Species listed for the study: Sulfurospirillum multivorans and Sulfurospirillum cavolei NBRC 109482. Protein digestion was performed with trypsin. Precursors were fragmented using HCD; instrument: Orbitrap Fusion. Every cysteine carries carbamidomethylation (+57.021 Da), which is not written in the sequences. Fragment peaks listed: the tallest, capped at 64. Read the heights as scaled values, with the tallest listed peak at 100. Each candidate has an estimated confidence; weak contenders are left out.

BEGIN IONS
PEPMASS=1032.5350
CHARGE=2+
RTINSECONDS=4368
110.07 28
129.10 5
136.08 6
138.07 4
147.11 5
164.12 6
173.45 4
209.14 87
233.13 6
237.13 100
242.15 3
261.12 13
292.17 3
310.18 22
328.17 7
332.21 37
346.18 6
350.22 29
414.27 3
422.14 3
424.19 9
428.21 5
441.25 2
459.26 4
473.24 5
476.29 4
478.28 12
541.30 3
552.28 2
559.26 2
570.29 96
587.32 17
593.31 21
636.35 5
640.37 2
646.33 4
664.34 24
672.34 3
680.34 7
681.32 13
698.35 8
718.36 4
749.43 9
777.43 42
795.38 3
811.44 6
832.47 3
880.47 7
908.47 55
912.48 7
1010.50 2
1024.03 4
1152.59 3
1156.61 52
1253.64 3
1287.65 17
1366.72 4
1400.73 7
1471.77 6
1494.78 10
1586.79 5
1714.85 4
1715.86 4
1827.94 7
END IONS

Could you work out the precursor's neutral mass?
2063.055 Da [(m/z − 1.00728) × 2].

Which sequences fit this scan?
{"HVIQDALMPFTLQPYYK": 0.99}

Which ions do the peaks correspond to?
y1 +K = 147.11 | y2 +Y = 310.18 | y3 +Y = 473.24 | y4 +P = 570.29 | y5 +Q = 698.35 | y6 +L = 811.44 | y7 +T = 912.48 | y9 +PF = 1156.61 | y10 +M = 1287.65 | y11 +L = 1400.73 | y12 +A = 1471.77 | y13 +D = 1586.79 | y14 +Q = 1714.85 | y15 +I = 1827.94 | b2 +HV = 237.13 | b3 +I = 350.22 | b4 +Q = 478.28 | b5 +D = 593.31 | b6 +A = 664.34 | b7 +L = 777.43 | b8 +M = 908.47 | b10 +PF = 1152.59 | b11 +T = 1253.64 | b12 +L = 1366.72 | b13 +Q = 1494.78 | y1-H2O = 129.10 | y2-H2O = 292.17 | y4-H2O = 552.28 | y5-NH3 = 681.32 | b3-H2O = 332.21 | b6-H2O = 646.33 | a2 = 209.14 | a6 = 636.35 | a7 = 749.43 | a8 = 880.47 | p-NH3++ = 1024.03 | int(PY-CO) = 233.13 | int(IQ) = 242.15 | int(PY) = 261.12 | int(PFT-H2O) = 328.17 | int(PFT) = 346.18 | int(PYY) = 424.19 | int(IQDA) = 428.21 | int(PFTL) = 459.26 | int(PFTLQ) = 587.32 | H immonium = 110.07 | Y immonium = 136.08 | y14 M+1 = 1715.86

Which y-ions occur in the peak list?
y1, y2, y3, y4, y5, y6, y7, y9, y10, y11, y12, y13, y14 and y15.

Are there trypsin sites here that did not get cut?
No, none.

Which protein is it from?
Fumarate reductase flavoprotein subunit (frdA, A0AA86AJI6, Sulfurospirillum multivorans), residues 635 to 651.

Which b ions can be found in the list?
b2, b3, b4, b5, b6, b7, b8, b10, b11, b12 and b13.